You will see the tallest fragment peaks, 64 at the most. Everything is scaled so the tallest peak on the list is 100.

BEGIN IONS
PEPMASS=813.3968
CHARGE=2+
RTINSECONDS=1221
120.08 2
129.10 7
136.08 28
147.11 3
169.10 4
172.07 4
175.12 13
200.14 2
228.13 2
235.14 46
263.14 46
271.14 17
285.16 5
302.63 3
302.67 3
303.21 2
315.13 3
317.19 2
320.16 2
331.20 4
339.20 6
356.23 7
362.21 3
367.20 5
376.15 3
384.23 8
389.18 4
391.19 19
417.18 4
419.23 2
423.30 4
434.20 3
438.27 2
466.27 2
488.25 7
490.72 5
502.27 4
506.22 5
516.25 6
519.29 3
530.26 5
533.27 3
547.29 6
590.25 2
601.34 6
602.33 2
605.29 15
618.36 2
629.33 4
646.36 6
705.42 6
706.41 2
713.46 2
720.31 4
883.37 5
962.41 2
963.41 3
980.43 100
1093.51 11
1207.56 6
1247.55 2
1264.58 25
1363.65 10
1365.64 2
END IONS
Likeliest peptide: VYVGNLPYDVDSER [99%]
Elemental formula: C72H108N18O25; Precursor error: +3.5 ppm; Explained intensity: 80%; Backbone bonds with an ion: 11 of 13; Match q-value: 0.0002; Stretches of unproven order: V1-Y2, S12-E13
Ions assigned:
  136.08 Y immonium
  172.07 int(GN)
  175.12 y1
  200.14 int(NL-CO)
  228.13 int(NL)
  235.14 a2
  263.14 b2
  271.14 int(VGN)
  285.16 int(GNL)
  320.16 int(YVG)
  362.21 b3
  376.15 int(PYD)
  384.23 int(VGNL)
  391.19 y3
  419.23 b4
  434.20 int(YVGN)
  488.25 int(NLPY)
  490.72 y8^2+
  506.22 y4
  516.25 b5-NH3
  533.27 b5
  590.25 int(PYDVD)
  605.29 y5
  629.33 b6-NH3
  646.36 b6
  720.31 y6
  883.37 y7
  962.41 y8-H2O
  963.41 y8-NH3
  980.43 y8
  1093.51 y9
  1207.56 y10
  1247.55 y11-NH3
  1264.58 y11
  1363.65 y12

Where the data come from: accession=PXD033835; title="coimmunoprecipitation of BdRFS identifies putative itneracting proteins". Biological source: Brachypodium distachyon. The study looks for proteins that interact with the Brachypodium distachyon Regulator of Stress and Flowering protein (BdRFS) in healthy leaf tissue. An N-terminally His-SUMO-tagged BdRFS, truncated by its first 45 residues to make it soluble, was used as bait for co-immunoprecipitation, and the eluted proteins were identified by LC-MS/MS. Sample details: material: leaf; health: healthy; extract: co-immunoprecipitation eluate, in-gel trypsin digest. Proteolytic enzyme: trypsin. Acquisition: HCD on Q Exactive HF.